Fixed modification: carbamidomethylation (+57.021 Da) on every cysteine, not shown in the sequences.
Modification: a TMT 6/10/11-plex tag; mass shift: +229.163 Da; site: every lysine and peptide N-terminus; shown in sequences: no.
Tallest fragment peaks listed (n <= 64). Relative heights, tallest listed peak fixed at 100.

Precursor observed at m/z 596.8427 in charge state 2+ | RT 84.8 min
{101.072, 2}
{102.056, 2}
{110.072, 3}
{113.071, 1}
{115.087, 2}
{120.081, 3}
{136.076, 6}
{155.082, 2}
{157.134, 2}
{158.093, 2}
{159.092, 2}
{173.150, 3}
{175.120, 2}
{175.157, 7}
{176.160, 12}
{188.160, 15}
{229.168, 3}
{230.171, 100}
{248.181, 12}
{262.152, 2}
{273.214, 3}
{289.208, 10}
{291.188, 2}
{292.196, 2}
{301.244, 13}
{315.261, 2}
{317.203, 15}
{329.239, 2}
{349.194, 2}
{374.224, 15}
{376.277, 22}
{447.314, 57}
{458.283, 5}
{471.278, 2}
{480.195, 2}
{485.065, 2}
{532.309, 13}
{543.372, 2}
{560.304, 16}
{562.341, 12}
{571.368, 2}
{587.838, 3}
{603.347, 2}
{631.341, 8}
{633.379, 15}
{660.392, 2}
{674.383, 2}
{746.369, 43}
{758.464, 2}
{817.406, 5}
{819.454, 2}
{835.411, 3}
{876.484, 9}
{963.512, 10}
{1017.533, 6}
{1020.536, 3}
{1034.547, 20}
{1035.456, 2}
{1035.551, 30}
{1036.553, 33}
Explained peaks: 376.277 is y1 | 447.314 is y2 | 562.341 is y3 | 633.379 is y4 | 819.454 is y5 | 876.484 is y6 | 317.203 is b1 | 374.224 is b2 | 560.304 is b3 | 631.341 is b4 | 746.369 is b5 | 817.406 is b6 | 289.208 is a1 | 532.309 is a3 | 603.347 is a4 | 587.838 is p-18^2 | 159.092 is imm W | 230.171 is whole tag
Putative IDs:
* SGWADAK, probability 99%
Modified residues: only the fixed ones
Formula: C48[13C]8H87N11[15N]2O15
Calculated mass: 1191.6654 Da
Mass error: +4.6 ppm
Share of listed intensity explained: 60%
Cleavages seen: 6 of 6
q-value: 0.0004
Precursor neutral mass: 1191.671 Da
Residues whose order the peaks leave open: none

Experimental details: Taxonomy: Mus musculus. The sample: material: pancreatic islets; extract: acyl-RAC palmitoylated protein enrichment. The protease used was trypsin. Measured on Q Exactive HF.